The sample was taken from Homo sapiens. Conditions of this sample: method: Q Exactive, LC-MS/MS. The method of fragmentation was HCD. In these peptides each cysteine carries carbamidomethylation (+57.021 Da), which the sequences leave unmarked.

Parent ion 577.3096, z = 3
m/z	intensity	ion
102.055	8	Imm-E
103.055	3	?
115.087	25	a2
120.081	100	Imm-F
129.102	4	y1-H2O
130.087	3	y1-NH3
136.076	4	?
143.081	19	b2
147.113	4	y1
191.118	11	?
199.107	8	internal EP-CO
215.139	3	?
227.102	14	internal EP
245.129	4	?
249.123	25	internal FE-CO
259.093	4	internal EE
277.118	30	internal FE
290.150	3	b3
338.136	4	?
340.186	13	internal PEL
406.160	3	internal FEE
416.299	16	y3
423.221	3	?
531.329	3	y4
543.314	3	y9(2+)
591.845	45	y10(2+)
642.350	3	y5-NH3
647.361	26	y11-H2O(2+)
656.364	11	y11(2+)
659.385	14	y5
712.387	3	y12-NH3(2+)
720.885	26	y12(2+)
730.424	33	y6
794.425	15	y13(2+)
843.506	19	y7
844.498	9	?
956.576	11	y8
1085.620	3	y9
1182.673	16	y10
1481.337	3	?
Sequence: AAFEEPELLAQDIRK (99%)
Chemical formula: C77H124N20O25
Monoisotopic mass: 1728.9046 Da
Error: +1.3 ppm
Protein: Epoxide hydrolase 1 (EPHX1, P07099)
Precursor neutral mass: 1728.907 Da
Order not shown by the fragments: I13-R14